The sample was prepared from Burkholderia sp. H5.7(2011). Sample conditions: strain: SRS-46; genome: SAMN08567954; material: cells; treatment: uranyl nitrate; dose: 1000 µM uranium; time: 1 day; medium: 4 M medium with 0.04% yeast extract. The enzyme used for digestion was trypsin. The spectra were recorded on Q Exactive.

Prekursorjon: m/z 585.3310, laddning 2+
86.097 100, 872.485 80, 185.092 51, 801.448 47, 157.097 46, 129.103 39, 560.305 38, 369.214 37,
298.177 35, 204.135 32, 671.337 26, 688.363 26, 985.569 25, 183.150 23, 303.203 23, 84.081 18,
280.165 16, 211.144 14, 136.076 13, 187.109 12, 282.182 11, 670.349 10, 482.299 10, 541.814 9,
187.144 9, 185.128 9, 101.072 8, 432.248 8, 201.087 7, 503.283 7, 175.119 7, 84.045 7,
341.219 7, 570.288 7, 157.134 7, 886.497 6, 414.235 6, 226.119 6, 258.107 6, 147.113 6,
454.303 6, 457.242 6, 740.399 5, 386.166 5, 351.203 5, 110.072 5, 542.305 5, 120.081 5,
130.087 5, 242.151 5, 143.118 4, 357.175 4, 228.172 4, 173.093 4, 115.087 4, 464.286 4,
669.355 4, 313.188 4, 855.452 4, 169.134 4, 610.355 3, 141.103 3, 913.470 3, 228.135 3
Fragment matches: 147.113 y(1) +K; 432.248 y(3) +E[Carbamidomethyl]V; 503.283 y(4) +A; 560.305 y(5) +G; 688.363 y(6) +Q; 801.448 y(7) +L; 872.485 y(8) +A; 985.569 y(9) +I; 541.814 y(10)²⁺ +P; 185.092 b(2) +SP; 298.177 b(3) +I; 369.214 b(4) +A; 482.299 b(5) +L; 610.355 b(6) +Q; 129.103 y(1)-H2O; 130.087 y(1)-NH3; 228.172 y(2)-H2O; 414.235 y(3)-H2O; 670.349 y(6)-H2O; 671.337 y(6)-NH3; 855.452 y(8)-NH3; 280.165 b(3)-H2O; 351.203 b(4)-H2O; 464.286 b(5)-H2O; 157.097 a(2); 341.219 a(4); 454.303 a(5); 157.134 internal IA-CO; 183.150 internal PI-CO; 185.128 internal IA; 211.144 internal PI; 242.151 internal LQ; 258.107 internal AE[Carbamidomethyl]; 282.182 internal PIA; 313.188 internal ALQ; 357.175 internal AE[Carbamidomethyl]V; 84.045 Q-NH3 immonium; 84.081 K-NH3 immonium; 86.097 L/I immonium; 101.072 Q immonium
Top hit: SPIALQGAE[Carbamidomethyl]VK (45%); alternatively SPIALQGAEVK[Carbamidomethyl] (10%); alternatively none of these (45%)
The peaks do not settle the modification site.